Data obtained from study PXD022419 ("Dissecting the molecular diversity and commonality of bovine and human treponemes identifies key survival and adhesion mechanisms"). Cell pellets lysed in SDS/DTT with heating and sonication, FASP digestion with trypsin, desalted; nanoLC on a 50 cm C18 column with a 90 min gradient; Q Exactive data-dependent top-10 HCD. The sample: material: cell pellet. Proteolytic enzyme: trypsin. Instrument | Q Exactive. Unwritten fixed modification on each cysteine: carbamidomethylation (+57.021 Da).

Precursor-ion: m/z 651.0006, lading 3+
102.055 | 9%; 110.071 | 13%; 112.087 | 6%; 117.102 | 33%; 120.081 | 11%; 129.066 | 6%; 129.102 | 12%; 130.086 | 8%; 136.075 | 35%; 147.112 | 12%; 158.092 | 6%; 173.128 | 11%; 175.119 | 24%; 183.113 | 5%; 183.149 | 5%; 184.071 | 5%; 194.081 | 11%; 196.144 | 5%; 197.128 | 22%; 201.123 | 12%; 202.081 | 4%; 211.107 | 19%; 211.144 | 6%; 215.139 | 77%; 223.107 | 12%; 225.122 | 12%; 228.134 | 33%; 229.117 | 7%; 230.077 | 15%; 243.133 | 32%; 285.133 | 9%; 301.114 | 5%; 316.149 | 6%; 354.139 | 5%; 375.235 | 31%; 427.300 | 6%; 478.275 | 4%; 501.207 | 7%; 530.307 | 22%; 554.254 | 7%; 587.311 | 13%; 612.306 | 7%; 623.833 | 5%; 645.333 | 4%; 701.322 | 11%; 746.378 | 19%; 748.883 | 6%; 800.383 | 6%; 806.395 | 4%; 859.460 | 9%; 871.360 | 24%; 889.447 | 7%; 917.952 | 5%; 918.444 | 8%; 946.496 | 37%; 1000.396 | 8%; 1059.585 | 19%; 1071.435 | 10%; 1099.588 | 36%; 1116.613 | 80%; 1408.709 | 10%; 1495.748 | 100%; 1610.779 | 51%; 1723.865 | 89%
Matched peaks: 175.119 (y1) | 375.235 (y3) | 587.311 (y5) | 1116.613 (y9) | 1408.709 (y11) | 1495.748 (y12) | 1610.779 (y13) | 1723.865 (y14) | 228.134 (b2) | 158.092 (y1-NH3) | 889.447 (y7-NH3) | 1099.588 (y9-NH3) | 917.952 (y15-NH3++) | 211.107 (b2-NH3) | 173.128 (int LS-CO) | 183.113 (int LS-H2O) | 183.149 (int PL-CO) | 201.123 (int LS) | 211.144 (int PL) | 229.117 (int LD) | 316.149 (int LDS) | 102.055 (immonium E) | 112.087 (immonium R-NH3) | 136.075 (immonium Y)
Potential peptides:
- VQLDSYEPLYRPDLSR (confidence 99%)
Mods: none | Theoretical neutral mass: 1949.9847 Da | Precursor error: -2.4 ppm | Matched intensity: 53% | Bonds covered: 8 of 15 | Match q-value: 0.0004 | Precursor neutral mass: 1949.980 Da | Order not fixed by the main ion series: V1-Q2, Y6-E7, P8-R11, P12-D13, L14-S15
Apparently also in the isolation window: ELLSLTDHFVK (2+, m/z 651.36): 147.112 (y1) | 243.133 (b2) | 530.307 (y4) | 645.333 (y5) | 746.378 (y6) | 859.460 (y7) | 946.496 (y8) | 1059.585 (y9)